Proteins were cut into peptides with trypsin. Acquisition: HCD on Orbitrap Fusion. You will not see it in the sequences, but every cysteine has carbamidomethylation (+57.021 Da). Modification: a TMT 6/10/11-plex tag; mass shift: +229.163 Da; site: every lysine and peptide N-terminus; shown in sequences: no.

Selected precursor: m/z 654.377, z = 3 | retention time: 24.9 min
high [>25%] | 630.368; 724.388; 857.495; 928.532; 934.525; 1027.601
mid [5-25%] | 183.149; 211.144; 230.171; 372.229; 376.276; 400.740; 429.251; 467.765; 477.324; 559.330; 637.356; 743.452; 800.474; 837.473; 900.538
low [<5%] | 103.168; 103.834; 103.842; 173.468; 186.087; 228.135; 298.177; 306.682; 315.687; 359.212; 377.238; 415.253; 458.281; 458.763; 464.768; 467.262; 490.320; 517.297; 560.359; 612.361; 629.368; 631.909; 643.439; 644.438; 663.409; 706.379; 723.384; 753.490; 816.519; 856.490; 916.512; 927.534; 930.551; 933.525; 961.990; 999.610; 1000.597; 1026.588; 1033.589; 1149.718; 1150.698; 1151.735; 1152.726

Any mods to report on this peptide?
No, nothing to report.

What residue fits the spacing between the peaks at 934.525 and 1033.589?
The gap is 99.064, which matches valine (V), residue mass 99.068.

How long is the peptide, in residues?
Peptide length = 15 residues.

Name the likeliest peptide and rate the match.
{"EVTALGGAVPISCTK": 0.99}

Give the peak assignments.
183.149 (int(PI-CO)) | 186.087 (int(GGA)) | 211.144 (int(PI)) | 228.135 (int(LGG)) | 230.171 (whole tag) | 298.177 (int(PIS)) | 359.212 (b1) | 376.276 (y1) | 458.281 (b2) | 458.763 (y6-H2O(2+)) | 467.765 (y6(2+)) | 477.324 (y2) | 517.297 (y7(2+)) | 559.330 (b3) | 612.361 (b4-H2O) | 630.368 (b4) | 637.356 (y3) | 706.379 (y4-H2O) | 724.388 (y4) | 743.452 (b5) | 800.474 (b6) | 837.473 (y5) | 857.495 (b7) | 900.538 (a8) | 916.512 (y6-H2O) | 928.532 (b8) | 934.525 (y6) | 999.610 (a9) | 1027.601 (b9) | 1033.589 (y7)

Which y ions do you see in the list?
y1, y2, y3, y4, y5, y6 and y7.